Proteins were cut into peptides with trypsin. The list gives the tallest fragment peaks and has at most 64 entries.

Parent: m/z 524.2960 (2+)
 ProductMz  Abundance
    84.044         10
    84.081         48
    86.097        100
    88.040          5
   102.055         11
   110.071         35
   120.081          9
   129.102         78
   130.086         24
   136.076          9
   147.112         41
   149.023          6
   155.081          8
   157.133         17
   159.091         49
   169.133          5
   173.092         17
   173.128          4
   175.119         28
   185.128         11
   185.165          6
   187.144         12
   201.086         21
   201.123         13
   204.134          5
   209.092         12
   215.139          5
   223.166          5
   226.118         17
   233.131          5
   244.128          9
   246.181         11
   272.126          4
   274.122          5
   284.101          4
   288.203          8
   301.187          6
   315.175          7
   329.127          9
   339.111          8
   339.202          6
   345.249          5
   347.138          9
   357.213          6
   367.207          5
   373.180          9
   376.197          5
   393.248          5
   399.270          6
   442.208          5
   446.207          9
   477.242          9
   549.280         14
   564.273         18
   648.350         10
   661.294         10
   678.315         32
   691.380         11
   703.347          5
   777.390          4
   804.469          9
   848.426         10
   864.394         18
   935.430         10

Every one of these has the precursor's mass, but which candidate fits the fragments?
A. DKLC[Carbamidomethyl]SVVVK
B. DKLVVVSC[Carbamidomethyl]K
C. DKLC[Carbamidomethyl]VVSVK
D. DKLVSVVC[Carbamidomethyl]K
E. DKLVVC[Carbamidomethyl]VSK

The answer is A, DKLC[Carbamidomethyl]SVVVK.

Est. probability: 99%
Peak annotations: 86.097 (imm. L/I); 129.102 (y1-H2O); 84.081 (imm. K-NH3); 147.112 (y1); 130.086 (y1-NH3); 226.118 (b2-H2O); 246.181 (y2); 691.380 (y6); 347.138 (int. C[Carbamidomethyl]SV); 446.207 (int. C[Carbamidomethyl]SVV); 244.128 (b2); 804.469 (y7); 329.127 (int. C[Carbamidomethyl]SV-H2O); 357.213 (b3); 339.202 (b3-H2O); 88.040 (a1); 345.249 (y3); 703.347 (b6)
Apparently also in the isolation window: IAWNSTSNR (2+, m/z 524.76): 175.119 (y1); 185.128 (b2); 477.242 (y4); 564.273 (y5); 678.315 (y6); 864.394 (y7); 935.430 (y8)